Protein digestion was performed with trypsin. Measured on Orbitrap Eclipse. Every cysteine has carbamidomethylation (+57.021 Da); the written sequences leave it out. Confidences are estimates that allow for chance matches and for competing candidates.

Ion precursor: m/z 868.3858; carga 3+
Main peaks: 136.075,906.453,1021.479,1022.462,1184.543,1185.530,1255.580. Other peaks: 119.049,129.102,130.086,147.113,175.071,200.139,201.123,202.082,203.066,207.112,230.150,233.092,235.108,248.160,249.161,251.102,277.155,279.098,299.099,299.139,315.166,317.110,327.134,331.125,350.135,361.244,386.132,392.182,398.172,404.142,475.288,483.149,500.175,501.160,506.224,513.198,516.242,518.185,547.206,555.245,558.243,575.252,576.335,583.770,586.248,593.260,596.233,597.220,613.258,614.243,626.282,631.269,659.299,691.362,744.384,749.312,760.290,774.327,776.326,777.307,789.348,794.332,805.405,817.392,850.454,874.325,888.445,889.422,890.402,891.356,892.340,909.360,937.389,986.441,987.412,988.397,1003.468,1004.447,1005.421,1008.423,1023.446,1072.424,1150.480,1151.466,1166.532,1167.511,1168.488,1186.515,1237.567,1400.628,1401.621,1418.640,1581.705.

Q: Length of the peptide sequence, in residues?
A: Residue count: 22.

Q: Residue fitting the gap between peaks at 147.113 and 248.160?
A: Observed difference: 101.047. Matching residue: threonine (T). Residue mass: 101.048.

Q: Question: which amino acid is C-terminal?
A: Lysine, symbol K.

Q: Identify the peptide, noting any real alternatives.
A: {"DSNSNIYDIYYAYDTNDTNITK": "99%"}

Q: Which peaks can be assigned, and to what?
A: [(147.113, "y1+"), (248.160, "y2+"), (361.244, "y3+"), (475.288, "y4+"), (576.335, "y5+"), (691.362, "y6+"), (805.405, "y7+"), (906.453, "y8+"), (1021.479, "y9+"), (1184.543, "y10+"), (1255.580, "y11+"), (1418.640, "y12+"), (1581.705, "y13+"), (203.066, "b2+"), (317.110, "b3+"), (404.142, "b4+"), (518.185, "b5+"), (631.269, "b6+"), (794.332, "b7+"), (909.360, "b8+"), (129.102, "y1-H2O+"), (130.086, "y1-NH3+"), (230.150, "y2-H2O+"), (888.445, "y8-H2O+"), (889.422, "y8-NH3+"), (1003.468, "y9-H2O+"), (1166.532, "y10-H2O+"), (583.770, "y10-H2O++"), (1237.567, "y11-H2O+"), (1400.628, "y12-H2O+"), (299.099, "b3-H2O+"), (386.132, "b4-H2O+"), (500.175, "b5-H2O+"), (501.160, "b5-NH3+"), (613.258, "b6-H2O+"), (614.243, "b6-NH3+"), (776.326, "b7-H2O+"), (777.307, "b7-NH3+"), (891.356, "b8-H2O+"), (892.340, "b8-NH3+"), (1005.421, "b9-NH3+"), (1168.488, "b10-NH3+"), (175.071, "a2+"), (202.082, "int SN"), (207.112, "int YA-CO"), (235.108, "int YA"), (249.161, "int IY-CO"), (251.102, "int YD-CO"), (277.155, "int IY"), (279.098, "int YD"), (299.139, "int YY-CO"), (315.166, "int SNI"), (327.134, "int YY"), (331.125, "int DTN"), (350.135, "int AYD"), (392.182, "int IYD"), (398.172, "int YYA"), (506.224, "int NIYD"), (513.198, "int YAYD"), (555.245, "int YDIY"), (136.075, "Imm-Y"), (1401.621, "y12-H2O+ M+1")]

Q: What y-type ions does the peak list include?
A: y1, y2, y3, y4, y5, y6, y7, y8, y9, y10, y11, y12 and y13.

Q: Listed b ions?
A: b2, b3, b4, b5, b6, b7 and b8.

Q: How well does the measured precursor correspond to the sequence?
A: m/z calculated: 868.3855. Resulting error: +0.3 ppm.